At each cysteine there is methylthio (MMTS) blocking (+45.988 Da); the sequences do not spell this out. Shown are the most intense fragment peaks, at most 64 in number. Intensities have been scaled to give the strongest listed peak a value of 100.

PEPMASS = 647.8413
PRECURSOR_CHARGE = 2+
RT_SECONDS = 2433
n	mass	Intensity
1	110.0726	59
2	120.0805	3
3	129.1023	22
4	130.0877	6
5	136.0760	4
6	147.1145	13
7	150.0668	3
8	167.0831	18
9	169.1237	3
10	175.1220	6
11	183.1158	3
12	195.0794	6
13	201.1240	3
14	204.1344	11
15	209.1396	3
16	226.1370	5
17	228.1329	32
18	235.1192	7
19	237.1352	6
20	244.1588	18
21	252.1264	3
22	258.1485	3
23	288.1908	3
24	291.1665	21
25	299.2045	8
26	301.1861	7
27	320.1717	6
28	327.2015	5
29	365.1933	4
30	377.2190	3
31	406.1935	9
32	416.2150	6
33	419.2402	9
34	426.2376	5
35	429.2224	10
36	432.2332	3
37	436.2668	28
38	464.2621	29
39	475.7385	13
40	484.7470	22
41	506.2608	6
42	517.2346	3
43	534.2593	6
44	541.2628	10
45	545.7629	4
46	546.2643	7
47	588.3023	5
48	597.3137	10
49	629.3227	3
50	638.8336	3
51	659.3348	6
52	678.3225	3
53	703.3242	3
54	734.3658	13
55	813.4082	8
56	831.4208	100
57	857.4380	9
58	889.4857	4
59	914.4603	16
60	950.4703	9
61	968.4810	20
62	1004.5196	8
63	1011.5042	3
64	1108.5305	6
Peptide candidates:
* GGLVHPSLQDSGK (prob. 0.99)
Modifications: none | Chemical formula: C55H91N17O19 | Matched intensity: 70% | Bond coverage: 9 of 12 | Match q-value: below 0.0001 | Observed mass: 1293.668 Da | Stretches of unproven order: G1-L3, S7-L8
Marked peaks:
831.4208: y8
110.0726: H immonium
228.1329: b3
464.2621: b5
436.2668: a5
129.1023: y1-H2O
484.7470: y9++
291.1665: y3
968.4810: y9
734.3658: y7
475.7385: y9-H2O++
147.1145: y1
204.1344: y2
541.2628: internal PSLQD
406.1935: y4
950.4703: y9-H2O
1004.5196: b10
813.4082: y8-H2O
235.1192: internal HP
237.1352: internal VH
416.2150: y8++
130.0877: y1-NH3
534.2593: y5
327.2015: b4
426.2376: internal PSLQ
889.4857: b9
629.3227: y6-H2O
209.1396: internal VH-CO
201.1240: internal SL
517.2346: y5-NH3
638.8336: prec-H2O++

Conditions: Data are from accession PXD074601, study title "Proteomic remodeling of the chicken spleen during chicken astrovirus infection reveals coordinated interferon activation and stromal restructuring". The biological source of the sample is Gallus gallus. Conditions of this sample: strain: specific-pathogen-free White Leghorn; material: spleen; time: 4 days post-infection. Proteins were proteolysed with trypsin. The experiment used Q Exactive as its mass spectrometer.